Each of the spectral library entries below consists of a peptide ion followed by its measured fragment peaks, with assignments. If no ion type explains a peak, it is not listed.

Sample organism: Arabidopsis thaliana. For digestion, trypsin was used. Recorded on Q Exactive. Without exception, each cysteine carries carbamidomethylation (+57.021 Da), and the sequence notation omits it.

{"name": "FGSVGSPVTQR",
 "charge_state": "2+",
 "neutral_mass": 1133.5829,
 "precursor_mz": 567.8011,
 "x": [120.082,175.120,205.099,274.119,292.131,600.349,670.362,687.384,744.405,843.470,987.523],
 "i": [575,416,238,213,221,460,181,201,1000,202,162],
 "label": ["imm F","y(1)","b(2)","b(3)-H2O","b(3)","y(5)","y(6)-NH3","y(6)","y(7)","y(8)","y(10)"]}
Probability: 0.99

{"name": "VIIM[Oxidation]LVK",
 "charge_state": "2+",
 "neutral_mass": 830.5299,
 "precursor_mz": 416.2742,
 "x": [129.103,130.087,147.113,185.166,213.161,246.183,261.128,359.269,360.195,374.212,409.284,442.303,445.285,473.280,487.295,506.303,555.389,619.388,668.475,732.475],
 "i": [207,101,215,1000,201,117,299,161,67,413,48,124,59,98,29,171,579,743,222,182],
 "label": ["y(1)-H2O","y(1)-NH3","y(1)","a(2)","b(2)","y(2)","internal IM[Oxidation]","y(3)","internal M[Oxidation]LV","internal IIM[Oxidation]","b(4)-CH4SO","y(4)-CH4SO","a(4)","b(4)","internal IIM[Oxidation]L","y(4)","y(5)-CH4SO","y(5)","y(6)-CH4SO","y(6)"]}
Probability: 0.99